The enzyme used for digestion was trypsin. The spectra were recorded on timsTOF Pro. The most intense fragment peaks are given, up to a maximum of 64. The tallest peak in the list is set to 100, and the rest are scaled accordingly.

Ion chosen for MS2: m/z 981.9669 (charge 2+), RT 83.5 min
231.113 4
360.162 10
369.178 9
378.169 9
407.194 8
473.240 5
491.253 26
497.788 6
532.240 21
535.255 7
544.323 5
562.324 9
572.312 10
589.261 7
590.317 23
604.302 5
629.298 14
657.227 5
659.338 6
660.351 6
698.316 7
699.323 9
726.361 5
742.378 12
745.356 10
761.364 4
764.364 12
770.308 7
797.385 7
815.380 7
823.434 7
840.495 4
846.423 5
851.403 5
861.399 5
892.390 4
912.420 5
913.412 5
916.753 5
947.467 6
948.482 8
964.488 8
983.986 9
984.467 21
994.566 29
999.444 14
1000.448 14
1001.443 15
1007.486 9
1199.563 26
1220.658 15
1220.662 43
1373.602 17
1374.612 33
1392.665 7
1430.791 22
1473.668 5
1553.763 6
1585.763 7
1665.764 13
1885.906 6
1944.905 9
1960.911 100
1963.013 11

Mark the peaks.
{"407.19": "y3", "535.26": "y4", "698.32": "y5", "797.39": "y6", "912.42": "y7", "999.44": "y8", "1199.56": "y10", "1373.60": "y11", "1585.76": "y13", "378.17": "b3", "491.25": "b4", "590.32": "b5", "764.36": "b6", "851.40": "b7", "964.49": "b8", "231.11": "b2-H2O", "360.16": "b3-H2O", "473.24": "b4-H2O", "572.31": "b5-H2O", "562.32": "a5", "1000.45": "y8+i", "1001.44": "y8+2i"}

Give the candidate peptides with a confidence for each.
FTELVC(pam)SLSDVYQMEK 99%

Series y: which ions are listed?
y3, y4, y5, y6, y7, y8, y10, y11 and y13.